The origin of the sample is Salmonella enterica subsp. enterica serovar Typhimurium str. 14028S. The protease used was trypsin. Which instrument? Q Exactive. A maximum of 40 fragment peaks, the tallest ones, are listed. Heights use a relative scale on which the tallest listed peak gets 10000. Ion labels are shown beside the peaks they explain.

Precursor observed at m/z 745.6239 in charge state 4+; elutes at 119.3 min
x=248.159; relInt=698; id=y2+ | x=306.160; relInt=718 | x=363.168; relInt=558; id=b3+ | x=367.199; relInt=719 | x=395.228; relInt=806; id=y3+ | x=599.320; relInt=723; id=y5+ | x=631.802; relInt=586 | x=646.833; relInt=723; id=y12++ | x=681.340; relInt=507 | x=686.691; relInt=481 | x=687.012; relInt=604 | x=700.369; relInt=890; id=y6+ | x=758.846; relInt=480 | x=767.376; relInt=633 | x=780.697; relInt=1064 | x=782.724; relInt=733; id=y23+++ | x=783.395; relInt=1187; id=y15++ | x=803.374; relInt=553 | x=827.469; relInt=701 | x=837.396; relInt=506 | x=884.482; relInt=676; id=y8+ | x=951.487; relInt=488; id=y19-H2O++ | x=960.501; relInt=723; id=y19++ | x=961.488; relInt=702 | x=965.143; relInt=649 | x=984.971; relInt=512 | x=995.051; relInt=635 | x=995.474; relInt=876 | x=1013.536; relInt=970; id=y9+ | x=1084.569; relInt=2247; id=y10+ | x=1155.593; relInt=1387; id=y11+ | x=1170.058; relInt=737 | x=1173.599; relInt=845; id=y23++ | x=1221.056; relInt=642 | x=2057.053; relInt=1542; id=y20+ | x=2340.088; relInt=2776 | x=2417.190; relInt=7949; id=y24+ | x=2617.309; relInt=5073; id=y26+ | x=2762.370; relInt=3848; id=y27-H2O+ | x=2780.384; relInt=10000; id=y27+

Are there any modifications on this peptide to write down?
No.

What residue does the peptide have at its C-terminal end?
K (lysine).

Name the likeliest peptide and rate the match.
AQYSIAGMTHGVVVGTDHAAEAITGFFTK (99%)

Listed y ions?
y2, y3, y5, y6, y8, y9, y10, y11, y12, y15, y19, y20, y23, y24, y26 and y27.

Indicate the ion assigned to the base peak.
That peak, m/z 2780.384, is y27+: the last 27 residues (YSIAGMTHGVVVGTDHAAEAITGFFTK), charge 1+.

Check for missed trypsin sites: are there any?
None were missed.